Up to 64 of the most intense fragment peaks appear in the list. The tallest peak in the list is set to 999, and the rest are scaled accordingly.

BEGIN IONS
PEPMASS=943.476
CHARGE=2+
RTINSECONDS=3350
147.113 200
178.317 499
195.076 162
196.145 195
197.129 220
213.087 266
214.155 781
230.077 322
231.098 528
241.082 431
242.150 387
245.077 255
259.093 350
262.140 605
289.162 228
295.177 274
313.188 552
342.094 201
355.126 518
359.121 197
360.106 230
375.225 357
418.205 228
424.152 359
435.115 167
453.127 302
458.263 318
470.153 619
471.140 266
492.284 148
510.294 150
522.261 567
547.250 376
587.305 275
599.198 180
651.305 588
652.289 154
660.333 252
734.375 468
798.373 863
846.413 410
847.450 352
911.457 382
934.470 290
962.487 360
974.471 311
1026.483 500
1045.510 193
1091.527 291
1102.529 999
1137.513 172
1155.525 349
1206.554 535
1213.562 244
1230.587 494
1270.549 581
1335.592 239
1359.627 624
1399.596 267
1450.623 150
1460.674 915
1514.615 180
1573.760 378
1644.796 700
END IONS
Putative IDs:
* QIALTEQGAQWLEENR [99%]
Mods: none; Formula: C81H128N24O28; Monoisotopic mass: 1884.9330 Da; Share of listed intensity explained: 37%; Cleavages seen: 13 of 15; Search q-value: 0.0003; Neutral mass: 1884.937 Da; Order not shown by the fragments: Q1-I2, N15-R16
Labelled peaks: {"289.162": "y2", "418.205": "y3", "547.250": "y4", "660.333": "y5", "846.413": "y6", "974.471": "y7", "1045.510": "y8", "1102.529": "y9", "1230.587": "y10", "1359.627": "y11", "1460.674": "y12", "1573.760": "y13", "1644.796": "y14", "242.150": "b2", "313.188": "b3", "1213.562": "y10-NH3", "295.177": "b3-H2O", "510.294": "b5-NH3", "214.155": "a2", "934.470": "precursor-H2O++"}
Apparently also in the isolation window: EENDEDEDLFEM(ox)IDK, charge 2, m/z 943.88; its peaks: y1 147.113, b2 259.093, y2 262.140, y3 375.225, y4 522.261, y5 651.305, y6 798.373, y7 911.457, y8 1026.483, y9 1155.525, y10 1270.549, y11 1399.596, y12 1514.615

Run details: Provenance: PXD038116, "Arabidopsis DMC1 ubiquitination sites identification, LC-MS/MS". In vitro ubiquitinated recombinant DMC1 reduced with DTT, alkylated with acrylamide, FASP trypsin digestion; nanoLC (EASY-nLC 1200, C18) on Orbitrap Fusion Lumos, data-dependent HCD MS/MS. Sample details: organism: Arabidopsis thaliana; material: recombinant DMC1 protein purified from Escherichia coli; treatment: in vitro ubiquitination assay. Cleavage enzyme: trypsin. For these measurements the instrument was Orbitrap Fusion Lumos.